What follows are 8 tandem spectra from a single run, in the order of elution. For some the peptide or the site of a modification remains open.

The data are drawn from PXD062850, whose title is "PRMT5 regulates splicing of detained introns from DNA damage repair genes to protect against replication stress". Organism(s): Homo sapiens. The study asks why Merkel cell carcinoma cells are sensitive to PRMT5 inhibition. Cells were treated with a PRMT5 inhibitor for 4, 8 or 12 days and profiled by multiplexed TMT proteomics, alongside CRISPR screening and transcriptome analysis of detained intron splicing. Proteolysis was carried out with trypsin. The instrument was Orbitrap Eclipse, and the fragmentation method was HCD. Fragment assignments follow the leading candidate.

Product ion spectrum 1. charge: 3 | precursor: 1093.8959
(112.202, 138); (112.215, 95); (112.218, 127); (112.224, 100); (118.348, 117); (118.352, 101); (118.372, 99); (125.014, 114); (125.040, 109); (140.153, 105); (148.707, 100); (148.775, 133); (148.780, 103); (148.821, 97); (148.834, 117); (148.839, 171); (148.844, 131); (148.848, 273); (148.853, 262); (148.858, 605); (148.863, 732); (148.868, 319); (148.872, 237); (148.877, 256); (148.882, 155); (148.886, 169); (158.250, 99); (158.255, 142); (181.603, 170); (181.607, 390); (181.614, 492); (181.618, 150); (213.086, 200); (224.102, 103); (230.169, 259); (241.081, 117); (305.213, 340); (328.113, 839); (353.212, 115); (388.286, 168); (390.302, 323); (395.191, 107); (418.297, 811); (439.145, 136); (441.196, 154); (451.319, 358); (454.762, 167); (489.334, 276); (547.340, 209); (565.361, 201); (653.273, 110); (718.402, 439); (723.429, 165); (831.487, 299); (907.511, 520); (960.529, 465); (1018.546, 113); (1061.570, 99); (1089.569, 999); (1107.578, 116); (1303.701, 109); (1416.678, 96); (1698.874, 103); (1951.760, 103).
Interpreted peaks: 305.213 -> whole tag; 328.113 -> internal PDD; 353.212 -> y4-H2O++; 390.302 -> a1+; 418.297 -> b1+; 441.196 -> internal PDDL; 451.319 -> y1+; 547.340 -> b2+; 565.361 -> y2+; 718.402 -> b4+; 723.429 -> y4+; 831.487 -> b5+; 907.511 -> y6+; 960.529 -> b6+; 1018.546 -> y7-H2O+; 1061.570 -> a7+; 1089.569 -> b7+; 1416.678 -> b10+
Assignment: [TMTpro]-LEGNLEEPDDLETEILQEPSGTNK[TMTpro] with an M+1 precursor, probability 0.90
Modifications: a TMTpro tag on the N-terminus and a TMTpro tag on K24; Calculated mass: 3277.6699 Da; Source protein: Serine/threonine-protein kinase Nek1 (NEK1, Q96PY6); Protein's organism: Homo sapiens; Measured neutral mass: 3278.666 Da (M+1 peak)

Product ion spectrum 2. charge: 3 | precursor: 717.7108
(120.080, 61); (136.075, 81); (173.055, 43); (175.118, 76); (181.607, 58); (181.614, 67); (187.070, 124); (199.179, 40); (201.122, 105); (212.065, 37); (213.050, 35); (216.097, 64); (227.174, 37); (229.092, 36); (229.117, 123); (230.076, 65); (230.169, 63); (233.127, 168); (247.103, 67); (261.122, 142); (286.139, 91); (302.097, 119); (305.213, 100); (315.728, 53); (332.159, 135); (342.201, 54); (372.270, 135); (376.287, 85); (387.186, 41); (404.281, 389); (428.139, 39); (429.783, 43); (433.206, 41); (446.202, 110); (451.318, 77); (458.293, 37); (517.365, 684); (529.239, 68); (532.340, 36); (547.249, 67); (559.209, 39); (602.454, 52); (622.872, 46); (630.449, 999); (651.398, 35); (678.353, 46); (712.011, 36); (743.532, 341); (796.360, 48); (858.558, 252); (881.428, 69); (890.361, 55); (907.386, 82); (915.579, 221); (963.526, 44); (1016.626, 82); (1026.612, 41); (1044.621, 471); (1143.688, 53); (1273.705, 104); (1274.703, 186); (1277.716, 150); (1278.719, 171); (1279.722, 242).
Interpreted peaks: 136.075 -> Imm-Y; 173.055 -> internal DG; 187.070 -> internal GE; 199.179 -> internal LL-CO; 201.122 -> internal VT; 216.097 -> internal NT; 227.174 -> internal LL; 229.092 -> y2-H2O+; 229.117 -> internal LD; 230.076 -> y2-NH3+; 233.127 -> internal PY-CO; 247.103 -> y2+; 261.122 -> internal PY; 286.139 -> internal LDG; 302.097 -> internal DGE; 305.213 -> whole tag; 332.159 -> internal PYA; 342.201 -> internal LLD; 376.287 -> a1+; 387.186 -> internal GEVT; 404.281 -> b1+; 433.206 -> internal TPYA; 446.202 -> internal PYAN; 517.365 -> b2+; 547.249 -> internal PYANT; 559.209 -> y5-NH3+; 602.454 -> a3+; 630.449 -> b3+; 743.532 -> b4+; 858.558 -> b5+; 890.361 -> y8-NH3+; 907.386 -> y8+; 915.579 -> b6+; 1016.626 -> a7+; 1026.612 -> b7-H2O+; 1044.621 -> b7+; 1143.688 -> b8+
Assignment: [TMTpro]-VLLLDGEVTPYANTNNN, probability 0.99
Modifications: a TMTpro tag on the N-terminus; Calculated mass: 2150.1180 Da; Source protein: Plasma membrane calcium-transporting ATPase 4 (ATP2B4, P23634); Protein's organism: Homo sapiens; Measured neutral mass: 2150.111 Da

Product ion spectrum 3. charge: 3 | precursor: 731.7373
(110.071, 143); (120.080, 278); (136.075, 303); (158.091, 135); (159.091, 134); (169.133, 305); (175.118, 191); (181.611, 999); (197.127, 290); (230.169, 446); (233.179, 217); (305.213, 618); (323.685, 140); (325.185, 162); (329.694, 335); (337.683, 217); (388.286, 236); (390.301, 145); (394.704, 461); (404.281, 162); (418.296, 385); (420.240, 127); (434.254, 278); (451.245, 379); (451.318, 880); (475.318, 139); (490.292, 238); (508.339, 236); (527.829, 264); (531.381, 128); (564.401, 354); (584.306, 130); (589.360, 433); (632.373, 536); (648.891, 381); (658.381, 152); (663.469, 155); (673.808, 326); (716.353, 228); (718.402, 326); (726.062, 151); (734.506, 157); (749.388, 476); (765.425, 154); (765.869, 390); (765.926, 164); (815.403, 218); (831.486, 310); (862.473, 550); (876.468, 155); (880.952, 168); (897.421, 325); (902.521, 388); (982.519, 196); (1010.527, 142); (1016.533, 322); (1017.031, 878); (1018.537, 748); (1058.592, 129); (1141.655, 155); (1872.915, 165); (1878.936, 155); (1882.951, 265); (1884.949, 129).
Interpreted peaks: 136.075 -> Imm-Y; 305.213 -> whole tag; 434.254 -> b1+; 451.318 -> y1+; 564.401 -> y2+; 648.891 -> y9++; 663.469 -> y3+; 726.062 -> parent-NH3+++; 734.506 -> y4+; 897.421 -> b5+
Assignment: [TMTpro]-ENAYDLEANLAVLK[TMTpro] and a sodium ion in place of a proton (+21.982 Da), position not fixed by the fragments, probability 0.90
Source protein: Eukaryotic translation initiation factor 3 subunit K (EIF3K, Q9UBQ5); Protein's organism: Homo sapiens; Measured neutral mass: 2192.190 Da

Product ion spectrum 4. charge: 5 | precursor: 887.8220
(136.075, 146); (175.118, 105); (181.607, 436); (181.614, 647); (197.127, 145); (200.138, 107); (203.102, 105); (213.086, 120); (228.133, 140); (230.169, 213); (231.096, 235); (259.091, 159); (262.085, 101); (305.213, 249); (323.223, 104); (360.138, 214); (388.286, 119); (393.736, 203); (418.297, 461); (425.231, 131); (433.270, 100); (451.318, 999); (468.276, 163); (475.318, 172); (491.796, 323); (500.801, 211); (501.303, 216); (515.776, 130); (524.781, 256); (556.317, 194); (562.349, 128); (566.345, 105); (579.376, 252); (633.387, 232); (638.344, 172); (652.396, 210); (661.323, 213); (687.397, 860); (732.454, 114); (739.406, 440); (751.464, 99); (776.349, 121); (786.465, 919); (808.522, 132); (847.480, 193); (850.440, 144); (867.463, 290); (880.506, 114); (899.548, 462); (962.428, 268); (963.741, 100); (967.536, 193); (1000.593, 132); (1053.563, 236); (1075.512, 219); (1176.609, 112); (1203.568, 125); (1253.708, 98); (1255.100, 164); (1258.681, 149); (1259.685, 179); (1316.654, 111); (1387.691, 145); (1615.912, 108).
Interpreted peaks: 305.213 -> whole tag; 360.138 -> internal TEE; 418.297 -> b1+; 451.318 -> y1+; 475.318 -> b2+; 562.349 -> y2-NH3+; 579.376 -> y2+; 687.397 -> b4+; 739.406 -> y3+; 786.465 -> b5+; 850.440 -> y4-NH3+; 867.463 -> y4+; 899.548 -> b6+; 1000.593 -> b7+; 1053.563 -> y6+; 1258.681 -> b9+; 1259.685 -> b9+ isotope
Assignment: [TMTpro]-LGPDVITEEINIDDEDSTTDTDGAAETC[Carbamidomethyl]VSVQC[Carbamidomethyl]QK[TMTpro] with an M+1 precursor, probability 0.80; alternatively [TMTpro]-LGPDVITEEIN[Deamidated]IDDEDSTTDTDGAAETC[Carbamidomethyl]VSVQC[Carbamidomethyl]QK[TMTpro], probability 0.05
Deamidation and a 13C precursor both add about 1 Da.
Source protein: Shootin-1 (SHTN1, A0MZ66); Protein's organism: Homo sapiens; Measured neutral mass: 4434.074 Da (M+1 peak)

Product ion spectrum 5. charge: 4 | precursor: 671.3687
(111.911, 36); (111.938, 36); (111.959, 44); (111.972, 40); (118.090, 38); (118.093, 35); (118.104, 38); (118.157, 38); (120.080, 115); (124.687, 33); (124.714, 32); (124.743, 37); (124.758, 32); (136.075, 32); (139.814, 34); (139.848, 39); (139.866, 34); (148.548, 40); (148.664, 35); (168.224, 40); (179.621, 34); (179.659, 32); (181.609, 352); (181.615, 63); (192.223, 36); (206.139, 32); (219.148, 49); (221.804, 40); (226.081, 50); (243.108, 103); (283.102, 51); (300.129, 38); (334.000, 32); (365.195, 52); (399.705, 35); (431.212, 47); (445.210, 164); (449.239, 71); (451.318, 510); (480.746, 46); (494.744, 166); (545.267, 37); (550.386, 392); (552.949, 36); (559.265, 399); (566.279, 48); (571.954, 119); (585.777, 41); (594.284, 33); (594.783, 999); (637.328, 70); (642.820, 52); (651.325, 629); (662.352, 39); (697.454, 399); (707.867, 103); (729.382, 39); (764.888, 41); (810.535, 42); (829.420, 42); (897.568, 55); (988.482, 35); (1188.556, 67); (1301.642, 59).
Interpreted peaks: 120.080 -> Imm-F; 243.108 -> internal NQ; 300.129 -> internal NQG; 365.195 -> b4++; 445.210 -> b5++; 451.318 -> y1+; 494.744 -> b6++; 550.386 -> y2+; 559.265 -> b7++; 585.777 -> b8-H2O++; 594.783 -> b8++; 651.325 -> b9++; 697.454 -> y3+; 707.867 -> b10++; 729.382 -> b4+; 764.888 -> b11++; 810.535 -> y4+; 897.568 -> y5+; 988.482 -> b6+; 1188.556 -> b8+; 1301.642 -> b9+
Assignment: [TMTpro]-GHTEC[Carbamidomethyl]VEALINQGASIFVK[TMTpro] with an M+1 precursor, probability 0.99
Modifications: a TMTpro tag on the N-terminus, carbamidomethylation on C5 and a TMTpro tag on K19; Calculated mass: 2680.4504 Da; Source protein: Serine/threonine-protein phosphatase 6 regulatory ankyrin repeat subunit B (ANKRD44, Q8N8A2); Protein's organism: Homo sapiens; Measured neutral mass: 2681.446 Da (M+1 peak)

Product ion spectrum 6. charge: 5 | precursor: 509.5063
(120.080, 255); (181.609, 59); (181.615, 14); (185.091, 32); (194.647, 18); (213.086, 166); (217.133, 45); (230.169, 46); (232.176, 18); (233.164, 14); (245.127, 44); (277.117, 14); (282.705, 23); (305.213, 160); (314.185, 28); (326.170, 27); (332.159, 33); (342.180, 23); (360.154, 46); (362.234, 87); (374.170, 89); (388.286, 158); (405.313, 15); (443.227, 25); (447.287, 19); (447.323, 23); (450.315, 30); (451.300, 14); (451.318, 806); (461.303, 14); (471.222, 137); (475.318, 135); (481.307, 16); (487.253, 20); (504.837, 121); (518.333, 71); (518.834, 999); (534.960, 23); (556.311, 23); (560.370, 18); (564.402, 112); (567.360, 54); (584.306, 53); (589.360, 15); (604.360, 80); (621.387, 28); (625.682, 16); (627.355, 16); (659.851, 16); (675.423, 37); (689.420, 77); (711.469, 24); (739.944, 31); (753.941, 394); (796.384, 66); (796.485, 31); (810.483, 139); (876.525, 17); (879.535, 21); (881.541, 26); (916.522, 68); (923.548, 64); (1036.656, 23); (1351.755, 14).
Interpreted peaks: 120.080 -> Imm-F; 185.091 -> internal PD-CO; 213.086 -> internal PD; 217.133 -> internal PF-CO; 245.127 -> internal PF; 277.117 -> internal FE; 282.705 -> y2++; 305.213 -> whole tag; 326.170 -> internal LPD; 342.180 -> internal PPF; 360.154 -> internal PDF; 362.234 -> b1+; 374.170 -> internal PFE; 447.323 -> a2+; 451.318 -> y1+; 471.222 -> internal PPFE; 475.318 -> b2+; 487.253 -> internal PFEL; 518.834 -> b4++; 564.402 -> y2+; 567.360 -> b5++; 584.306 -> internal PPFEL; 604.360 -> b3+; 689.420 -> b7++; 711.469 -> y3+; 753.941 -> b8++; 810.483 -> b9++; 916.522 -> b11++; 923.548 -> y5+; 1036.656 -> b4+
Assignment: [TMTpro]-GIEK[TMTpro]PPFELPDFIK[TMTpro] with an M+1 precursor, probability 0.99
Modifications: a TMTpro tag on the N-terminus, a TMTpro tag on K4 and a TMTpro tag on K14; Calculated mass: 2541.5028 Da; Source protein: Splicing factor 3B subunit 2 (SF3B2, Q13435); Protein's organism: Homo sapiens; Measured neutral mass: 2542.495 Da (M+1 peak)

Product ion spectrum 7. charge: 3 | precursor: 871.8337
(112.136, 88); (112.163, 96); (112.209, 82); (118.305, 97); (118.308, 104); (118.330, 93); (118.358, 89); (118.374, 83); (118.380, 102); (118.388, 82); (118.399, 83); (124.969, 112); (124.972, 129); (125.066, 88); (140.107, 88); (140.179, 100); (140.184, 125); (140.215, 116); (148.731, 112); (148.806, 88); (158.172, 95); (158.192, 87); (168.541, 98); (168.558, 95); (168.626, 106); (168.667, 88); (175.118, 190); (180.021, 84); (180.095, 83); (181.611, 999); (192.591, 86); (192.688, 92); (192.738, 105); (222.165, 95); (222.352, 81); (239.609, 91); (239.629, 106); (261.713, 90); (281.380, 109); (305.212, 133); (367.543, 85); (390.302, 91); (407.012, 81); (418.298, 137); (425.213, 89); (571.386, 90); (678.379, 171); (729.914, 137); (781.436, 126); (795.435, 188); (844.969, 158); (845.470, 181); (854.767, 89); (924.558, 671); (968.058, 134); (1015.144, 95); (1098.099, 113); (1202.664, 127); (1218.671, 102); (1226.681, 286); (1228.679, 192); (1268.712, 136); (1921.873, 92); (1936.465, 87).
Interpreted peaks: 175.118 -> y1+; 305.212 -> whole tag; 390.302 -> a1+; 418.298 -> b1+; 425.213 -> internal PQQA; 571.386 -> y5+; 678.379 -> b3+; 729.914 -> b7++; 795.435 -> b8++; 844.969 -> b9++; 845.470 -> b9++ isotope; 924.558 -> y8+; 968.058 -> y14++; 1098.099 -> y16++; 1268.712 -> y11+
Assignment: [TMTpro]-IMESFK[TMTpro]NMVPQQALVIR with an M+1 precursor, probability 0.99
Modifications: a TMTpro tag on the N-terminus and a TMTpro tag on K6; Calculated mass: 2611.4839 Da; Measured neutral mass: 2612.479 Da (M+1 peak)

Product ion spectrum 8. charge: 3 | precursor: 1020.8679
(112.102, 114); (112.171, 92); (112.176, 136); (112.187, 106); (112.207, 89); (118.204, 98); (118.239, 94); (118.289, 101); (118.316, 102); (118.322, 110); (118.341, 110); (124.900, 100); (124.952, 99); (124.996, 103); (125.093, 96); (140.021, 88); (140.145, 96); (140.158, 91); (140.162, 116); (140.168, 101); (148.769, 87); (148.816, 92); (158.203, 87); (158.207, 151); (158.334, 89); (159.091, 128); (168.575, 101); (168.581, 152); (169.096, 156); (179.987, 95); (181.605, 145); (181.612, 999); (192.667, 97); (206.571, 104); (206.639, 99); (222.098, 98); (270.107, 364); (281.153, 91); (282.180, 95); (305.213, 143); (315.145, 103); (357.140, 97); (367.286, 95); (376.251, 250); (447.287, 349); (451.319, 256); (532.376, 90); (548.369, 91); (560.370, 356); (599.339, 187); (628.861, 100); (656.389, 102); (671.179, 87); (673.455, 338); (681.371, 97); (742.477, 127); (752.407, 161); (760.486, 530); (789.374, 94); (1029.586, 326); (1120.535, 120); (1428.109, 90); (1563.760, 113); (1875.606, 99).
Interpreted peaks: 159.091 -> Imm-W; 270.107 -> internal PGD; 282.180 -> internal PAI; 305.213 -> whole tag; 315.145 -> internal WAG; 357.140 -> internal SPGD; 376.251 -> b1+; 447.287 -> b2+; 451.319 -> y1+; 532.376 -> a3+; 560.370 -> b3+; 673.455 -> b4+; 681.371 -> y3+; 742.477 -> b5-H2O+; 752.407 -> y4+; 760.486 -> b5+; 1029.586 -> b8+; 1120.535 -> y7+; 1563.760 -> y12+
Assignment: [TMTpro]-AALLSPGDPAIWAGLMAAC[Carbamidomethyl]HADDK[TMTpro] with an M+1 precursor, probability 0.90
Modifications: a TMTpro tag on the N-terminus, carbamidomethylation on C19 and a TMTpro tag on K24; Calculated mass: 3058.5865 Da; Source protein: Superkiller complex protein 3 (SKIC3, Q6PGP7); Protein's organism: Homo sapiens; Measured neutral mass: 3059.582 Da (M+1 peak)